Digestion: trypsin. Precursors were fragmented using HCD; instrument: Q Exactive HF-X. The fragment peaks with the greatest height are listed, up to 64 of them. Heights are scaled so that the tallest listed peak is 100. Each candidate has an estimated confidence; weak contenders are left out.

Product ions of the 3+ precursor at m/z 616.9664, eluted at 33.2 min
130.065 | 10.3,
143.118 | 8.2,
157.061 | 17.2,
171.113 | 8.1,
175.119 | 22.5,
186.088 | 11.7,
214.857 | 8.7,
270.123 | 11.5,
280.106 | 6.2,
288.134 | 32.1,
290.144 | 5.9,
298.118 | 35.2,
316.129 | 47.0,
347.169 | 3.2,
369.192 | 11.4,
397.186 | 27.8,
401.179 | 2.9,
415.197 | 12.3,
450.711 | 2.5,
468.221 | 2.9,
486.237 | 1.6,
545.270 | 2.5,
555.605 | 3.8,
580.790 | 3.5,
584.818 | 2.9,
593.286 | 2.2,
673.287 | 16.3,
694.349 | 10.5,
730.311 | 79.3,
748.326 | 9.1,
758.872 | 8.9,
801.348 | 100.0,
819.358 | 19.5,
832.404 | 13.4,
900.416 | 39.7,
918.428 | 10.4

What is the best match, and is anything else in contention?
ANFENLAKEREQEDR
Confidence in the match: 99%

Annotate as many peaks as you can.
b3-NH3 316.129
internal-ERE-H2O 397.186
y1 175.119
y6 832.404
internal-ERE 415.197
b2 186.088
y11++ 694.349
y12++ 758.872
y2 290.144
y9++ 580.790
y3-H2O 401.179
y8++ 545.270
y14+++ 593.286